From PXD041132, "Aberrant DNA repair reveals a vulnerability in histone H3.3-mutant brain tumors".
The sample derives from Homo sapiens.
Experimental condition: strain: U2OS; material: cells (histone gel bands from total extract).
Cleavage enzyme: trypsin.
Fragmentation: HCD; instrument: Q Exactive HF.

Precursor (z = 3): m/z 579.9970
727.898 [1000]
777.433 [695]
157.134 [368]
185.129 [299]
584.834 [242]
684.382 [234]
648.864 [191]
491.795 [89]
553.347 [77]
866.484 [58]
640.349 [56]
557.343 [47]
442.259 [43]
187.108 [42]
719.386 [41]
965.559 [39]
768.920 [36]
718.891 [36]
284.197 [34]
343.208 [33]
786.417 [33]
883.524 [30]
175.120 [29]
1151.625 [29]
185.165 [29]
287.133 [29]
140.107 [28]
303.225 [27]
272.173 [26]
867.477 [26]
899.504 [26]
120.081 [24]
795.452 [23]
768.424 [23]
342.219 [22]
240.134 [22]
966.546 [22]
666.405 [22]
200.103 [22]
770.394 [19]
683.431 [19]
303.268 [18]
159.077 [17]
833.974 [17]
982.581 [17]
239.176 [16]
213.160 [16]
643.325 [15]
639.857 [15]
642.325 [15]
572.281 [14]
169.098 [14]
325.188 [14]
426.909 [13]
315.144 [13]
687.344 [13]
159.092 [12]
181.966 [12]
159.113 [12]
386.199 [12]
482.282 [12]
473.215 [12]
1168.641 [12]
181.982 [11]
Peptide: ALVSAQWVAEALRAPR (prob. 99%)
Mods: none
Molecular formula: C78H128N24O21
Theoretical neutral mass: 1736.9686 Da
Error: +0.3 ppm
Backbone bonds with an ion: 11 of 15
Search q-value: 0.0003
Protein: 3-mercaptopyruvate sulfurtransferase (MPST, P25325)
Location: 9-24
Observed mass: 1736.969 Da
Residues whose order the peaks leave open: V8-E10, A11-R13
Peak assignments:
157.134 a2
159.077 int SA
159.092 Imm-W
159.113 int VS-CO
169.098 int AP
175.120 y1
185.129 b2
185.165 int LV-CO
187.108 int VS
200.103 int AQ
213.160 int LV
272.173 y2
284.197 b3
287.133 int SAQ
315.144 int QW
342.219 y6(2+)
343.208 y3
473.215 int SAQW
482.282 y4-NH3
491.795 y9(2+)
584.834 y10(2+)
639.857 y11-H2O(2+)
640.349 y11-NH3(2+)
648.864 y11(2+)
666.405 y6-NH3
683.431 y6
684.382 y12(2+)
718.891 y13-H2O(2+)
719.386 y13-NH3(2+)
727.898 y13(2+)
768.424 y14-H2O(2+)
768.920 y14-NH3(2+)
777.433 y14(2+)
795.452 y7-NH3
833.974 y15(2+)
866.484 y8-NH3
965.559 y9-NH3
982.581 y9
1151.625 y10-NH3